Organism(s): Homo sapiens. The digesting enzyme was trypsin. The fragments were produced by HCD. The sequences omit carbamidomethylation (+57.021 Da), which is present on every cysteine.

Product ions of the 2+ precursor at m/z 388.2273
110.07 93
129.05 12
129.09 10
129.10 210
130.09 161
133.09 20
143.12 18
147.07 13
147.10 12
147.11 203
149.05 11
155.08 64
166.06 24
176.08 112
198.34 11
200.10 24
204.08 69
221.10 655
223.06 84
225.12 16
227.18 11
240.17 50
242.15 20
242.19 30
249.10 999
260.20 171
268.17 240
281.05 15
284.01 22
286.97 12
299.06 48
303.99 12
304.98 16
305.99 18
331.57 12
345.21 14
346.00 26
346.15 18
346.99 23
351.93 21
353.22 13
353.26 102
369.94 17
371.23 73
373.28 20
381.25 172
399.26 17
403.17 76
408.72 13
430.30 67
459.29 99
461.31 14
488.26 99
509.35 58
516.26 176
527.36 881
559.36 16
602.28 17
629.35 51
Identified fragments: imm. H 110.07 | y1-H2O+ 129.10 | y1-NH3+ 130.09 | y1+ 147.11 | int. PG 155.08 | a2+ 221.10 | int. IL 227.18 | y2-H2O+ 242.19 | b2+ 249.10 | y2+ 260.20 | int. PGI 268.17 | b3+ 346.15 | y3+ 373.28 | int. PGIL 381.25 | b4+ 403.17 | y4+ 430.30 | a5+ 488.26 | b5+ 516.26 | y5+ 527.36 | b6+ 629.35
Putative peptide: (pyro)-QHPGILK
Confidence: very strong, 98%
PTMs: cyclisation to pyroglutamate on the N-terminus
Elemental formula: C36H58N10O9
Monoisotopic mass: 774.4388 Da
Intensity explained: 79%
Backbone bonds with an ion: 5 of 6
Protein: Ribosome assembly protein METTL17, mitochondrial (METTL17, Q9H7H0)
Location: 51-57
Taxon: Homo sapiens
Measured neutral mass: 774.440 Da
Residues whose order the peaks leave open: Q1-H2